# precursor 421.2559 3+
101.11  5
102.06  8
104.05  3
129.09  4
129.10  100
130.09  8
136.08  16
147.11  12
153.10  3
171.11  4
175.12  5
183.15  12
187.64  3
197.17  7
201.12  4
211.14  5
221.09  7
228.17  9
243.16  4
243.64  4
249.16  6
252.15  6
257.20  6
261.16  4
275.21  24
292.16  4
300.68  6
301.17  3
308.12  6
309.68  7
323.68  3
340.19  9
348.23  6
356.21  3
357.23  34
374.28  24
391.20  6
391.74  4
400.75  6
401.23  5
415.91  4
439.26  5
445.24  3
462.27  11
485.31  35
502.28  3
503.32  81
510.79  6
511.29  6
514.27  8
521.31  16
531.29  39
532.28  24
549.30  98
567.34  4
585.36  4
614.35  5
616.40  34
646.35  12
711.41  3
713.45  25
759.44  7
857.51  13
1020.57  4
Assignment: KIYGSPIEVKK 0.99
Precursor mass error: +1.3 ppm | Share of listed intensity explained: 86% | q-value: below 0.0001 | Protein: ROK family protein (Amuc_0590, B2UPF0) | Species: Akkermansia muciniphila | Observed mass: 1260.746 Da | Residues the ladder does not order: K1-I2
Matched peaks: a1 101.11; imm E 102.06; y1-H2O 129.10; y1-NH3 130.09; imm Y 136.08; y1 147.11; internal-PI-CO 183.15; y3++ 187.64; internal-PI 211.14; internal-YG 221.09; internal-VK 228.17; y4-H2O++ 243.16; y2-H2O 257.20; y2 275.21; internal-YGS 308.12; b6++ 323.68; internal-PIE 340.19; y6-H2O++ 348.23; y6++ 357.23; y3 374.28; y7-H2O++ 391.74; y7++ 400.75; internal-PIEV 439.26; b4 462.27; y4-H2O 485.31; y9-NH3++ 502.28; y4 503.32; y9++ 510.79; y9++ isotope 511.29; a5 521.31; b5-H2O 531.29; b5-NH3 532.28; b5 549.30; y5 616.40; b6 646.35; y6 713.45; b7 759.44; y8 857.51; y9 1020.57

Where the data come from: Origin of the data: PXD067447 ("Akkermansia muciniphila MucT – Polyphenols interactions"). The sample was sourced from Akkermansia muciniphila ATCC BAA-835. The proteins underwent trypsin digestion. Fragment spectra were generated by HCD and measured on Orbitrap Exploris 480.